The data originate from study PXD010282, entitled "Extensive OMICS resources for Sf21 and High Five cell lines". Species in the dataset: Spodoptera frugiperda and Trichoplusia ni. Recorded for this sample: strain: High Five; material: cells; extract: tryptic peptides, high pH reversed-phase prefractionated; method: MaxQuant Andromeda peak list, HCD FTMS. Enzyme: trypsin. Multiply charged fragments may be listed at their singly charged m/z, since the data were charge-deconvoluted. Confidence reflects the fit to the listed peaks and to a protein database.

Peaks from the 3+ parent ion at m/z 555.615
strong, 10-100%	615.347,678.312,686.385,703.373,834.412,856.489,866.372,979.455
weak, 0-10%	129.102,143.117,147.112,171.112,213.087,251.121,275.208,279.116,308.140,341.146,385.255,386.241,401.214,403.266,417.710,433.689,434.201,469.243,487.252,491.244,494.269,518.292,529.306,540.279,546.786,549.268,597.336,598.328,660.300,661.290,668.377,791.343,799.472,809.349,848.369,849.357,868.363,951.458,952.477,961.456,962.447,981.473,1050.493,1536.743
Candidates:
1. KYQEEMGIAPDQKK	99%
Chemical formula: C72H117N19O24S
Calculated mass: 1663.8240 Da
Backbone bonds with an ion: 11 of 13
From protein: Elongation factor G, mitochondrial (LOC113501033, A0A7E5WAX9)
Residues: 729-742
Residues the ladder does not order: Y2-E4
Peaks accounted for: y1-H2O at 129.102, GI-CO internal at 143.117, y1 at 147.112, GI internal at 171.112, PD internal at 213.087, y2 at 275.208, PDQ internal at 341.146, y3-H2O at 385.255, y3-NH3 at 386.241, y3 at 403.266, b7++ at 433.689, PDQK internal at 469.243, y9++ at 494.269, y4 at 518.292, b4 at 549.268, y5-H2O at 597.336, y5 at 615.347, b5-H2O at 660.300, y6-H2O at 668.377, b5 at 678.312, y6 at 686.385, b6-H2O at 791.343, y7 at 799.472, b6 at 809.349, b7-H2O at 848.369, y8 at 856.489, b7 at 866.372, a8 at 951.458, b8 at 979.455, b9 at 1050.493, y13 at 1536.743